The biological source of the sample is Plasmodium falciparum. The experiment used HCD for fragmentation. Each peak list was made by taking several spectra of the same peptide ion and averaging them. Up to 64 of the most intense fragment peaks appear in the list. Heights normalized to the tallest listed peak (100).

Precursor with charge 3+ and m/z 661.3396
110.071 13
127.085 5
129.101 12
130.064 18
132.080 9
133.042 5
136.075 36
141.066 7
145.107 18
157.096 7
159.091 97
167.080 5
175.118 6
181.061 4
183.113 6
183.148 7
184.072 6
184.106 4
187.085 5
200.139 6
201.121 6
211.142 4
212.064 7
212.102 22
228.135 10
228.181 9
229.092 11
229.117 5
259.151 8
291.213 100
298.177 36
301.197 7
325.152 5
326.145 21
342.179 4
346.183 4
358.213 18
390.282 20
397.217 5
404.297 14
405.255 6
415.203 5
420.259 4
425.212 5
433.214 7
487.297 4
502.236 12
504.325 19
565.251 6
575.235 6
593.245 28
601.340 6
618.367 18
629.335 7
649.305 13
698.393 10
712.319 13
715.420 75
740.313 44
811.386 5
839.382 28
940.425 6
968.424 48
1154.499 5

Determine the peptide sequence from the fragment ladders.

A precursor at m/z 661.3396 with charge 3+ means a neutral mass of 1980.997 Da.

y ions in order from the C-terminus, measured from water plus a proton (19.018):
y1 291.213: +272.195 = K(+144.10)
y2 390.282: +99.069 = V
y3 504.325: +114.043 = N
y4 618.367: +114.042 = N
y5 715.420: +97.053 = P
Beyond the last y ion, up to the whole peptide (MH+): 1266.58 = residues left unassigned

From a start of one proton (1.007), the b ions read from the N-terminal end:
b1 259.151: +258.144 = N with the terminal +144.10
b2 346.183: +87.032 = S
b3 433.214: +87.031 = S
b? 593.245: +160.031 = a gap that could be C + G
b? 740.313: +147.068 = F
b? 839.382: +99.069 = V
b? 968.424: +129.042 = E
b? 1154.499: +186.075 = W

Given the precursor mass, the b ion at 1154.499 and the y ion at 715.420 break bonds that are 113.09 apart: L/I

These steps get as far as (itraq4)-NSS(160.031 Da)FVEWLPNNVK(itraq4), leaving the gaps open. Leu and Ile weigh the same, so both are written L.

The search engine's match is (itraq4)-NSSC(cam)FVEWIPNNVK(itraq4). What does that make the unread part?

160.031 Da is C(cam), whose residues add up to 160.031.
Whole peptide: calculated 1980.997 Da, measured 1980.997.

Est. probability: 99%
Peak labels: 291.213 = y_1, 390.282 = y_2, 504.325 = y_3, 618.367 = y_4, 715.420 = y_5, 358.213 = y_5++, 259.151 = b_1, 346.183 = b_2, 433.214 = b_3, 593.245 = b_4, 740.313 = b_5, 839.382 = b_6, 968.424 = b_7, 1154.499 = b_8, 487.297 = y_3-NH3, 601.340 = y_4-NH3, 698.393 = y_5-NH3, 415.203 = b_3-H2O, 575.235 = b_4-H2O, 565.251 = a_4, 712.319 = a_5, 811.386 = a_6, 940.425 = a_7, 183.148 = int IP-CO, 184.106 = int PN-CO, 201.121 = int VE-CO, 211.142 = int IP, 212.102 = int PN, 229.092 = int NN, 229.117 = int VE, 326.145 = int PNN, 397.217 = int WIP, 425.212 = int PNNV, 133.042 = imm. C(cam), 159.091 = imm. W, 145.107 = whole tag